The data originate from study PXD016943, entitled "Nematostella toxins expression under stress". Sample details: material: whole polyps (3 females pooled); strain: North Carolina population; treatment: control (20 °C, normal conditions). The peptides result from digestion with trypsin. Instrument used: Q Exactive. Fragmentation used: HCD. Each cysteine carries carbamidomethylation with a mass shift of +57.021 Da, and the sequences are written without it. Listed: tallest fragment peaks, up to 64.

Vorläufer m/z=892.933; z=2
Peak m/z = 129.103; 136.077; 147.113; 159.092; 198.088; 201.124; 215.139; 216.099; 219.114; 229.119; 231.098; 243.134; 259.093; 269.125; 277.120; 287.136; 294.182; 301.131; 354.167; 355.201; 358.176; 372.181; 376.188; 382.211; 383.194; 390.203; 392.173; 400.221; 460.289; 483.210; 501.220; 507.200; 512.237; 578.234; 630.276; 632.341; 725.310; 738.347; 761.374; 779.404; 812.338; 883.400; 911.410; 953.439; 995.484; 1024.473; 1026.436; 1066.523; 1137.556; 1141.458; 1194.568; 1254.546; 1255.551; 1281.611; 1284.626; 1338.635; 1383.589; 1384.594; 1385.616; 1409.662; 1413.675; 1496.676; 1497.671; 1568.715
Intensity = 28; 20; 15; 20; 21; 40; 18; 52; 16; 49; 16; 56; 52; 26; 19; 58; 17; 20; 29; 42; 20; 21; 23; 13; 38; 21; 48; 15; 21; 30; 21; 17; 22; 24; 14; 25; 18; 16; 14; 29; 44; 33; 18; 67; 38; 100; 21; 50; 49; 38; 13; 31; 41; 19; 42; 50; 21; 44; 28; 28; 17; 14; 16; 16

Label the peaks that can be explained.
y1 +K at 147.11, y2 +F at 294.18, y6 at 738.35, y8 +SQ at 953.44, y9 +A at 1024.47, y10 +L at 1137.56, y11 +F at 1284.63, y12 +E at 1413.68, b2 +EE at 259.09, b3 +L at 372.18, b4 +E at 501.22, b6 +FL at 761.37, y1-H2O at 129.10, b3-H2O at 354.17, b4-H2O at 483.21, b5-H2O at 630.28, a2 at 231.10, internal ASQ-H2O at 269.13, internal ASQ at 287.14, internal LEF at 390.20, internal LASQ at 400.22

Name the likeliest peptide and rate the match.
  EELEFLASQNSDQFK - 0.90

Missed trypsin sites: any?
The peptide contains none.